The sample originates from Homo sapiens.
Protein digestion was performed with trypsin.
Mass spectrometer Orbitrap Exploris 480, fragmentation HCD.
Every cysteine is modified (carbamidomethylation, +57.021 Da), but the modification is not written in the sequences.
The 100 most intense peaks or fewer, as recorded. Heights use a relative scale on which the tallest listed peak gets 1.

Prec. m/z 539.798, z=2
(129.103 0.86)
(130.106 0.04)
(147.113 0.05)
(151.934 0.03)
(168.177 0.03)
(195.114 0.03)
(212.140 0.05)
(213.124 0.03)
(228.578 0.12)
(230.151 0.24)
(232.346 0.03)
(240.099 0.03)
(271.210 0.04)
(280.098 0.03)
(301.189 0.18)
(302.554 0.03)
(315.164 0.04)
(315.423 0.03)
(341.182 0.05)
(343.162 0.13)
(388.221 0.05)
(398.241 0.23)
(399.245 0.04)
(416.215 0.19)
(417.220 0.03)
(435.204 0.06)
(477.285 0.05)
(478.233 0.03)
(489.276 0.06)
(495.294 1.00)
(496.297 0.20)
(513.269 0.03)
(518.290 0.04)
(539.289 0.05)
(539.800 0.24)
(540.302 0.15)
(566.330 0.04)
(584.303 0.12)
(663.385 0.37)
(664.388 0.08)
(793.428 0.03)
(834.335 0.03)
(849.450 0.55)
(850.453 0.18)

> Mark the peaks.
147.113	y1
301.189	y3
398.241	y4
495.294	y5
566.330	y6
663.385	y7
849.450	y9
489.276	y10 2+
230.151	b2
416.215	b4
513.269	b5
584.303	b6
341.182	b7 2+
129.103	y1-H2O
212.140	b2-H2O
213.124	b2-NH3
388.221	a4
539.800	precursor 2+
195.114	PP internal
315.164	KGE internal
130.106	y1-H2O 13C
399.245	y4 13C
417.220	b4 13C
496.297	y5 13C
540.302	precursor 2+ 13C
664.388	y7 13C
850.453	y9 13C

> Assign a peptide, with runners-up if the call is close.
* TKGEPAPPPGK, probability 0.99

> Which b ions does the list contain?
b2, b4, b5, b6 and b7.

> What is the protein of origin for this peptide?
Zinc finger CCCH domain-containing protein 18 (ZC3H18, Q86VM9), residues 621 to 631.

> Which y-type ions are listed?
y1, y3, y4, y5, y6, y7, y9 and y10.

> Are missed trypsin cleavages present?
Yes: after K2 (1 in all).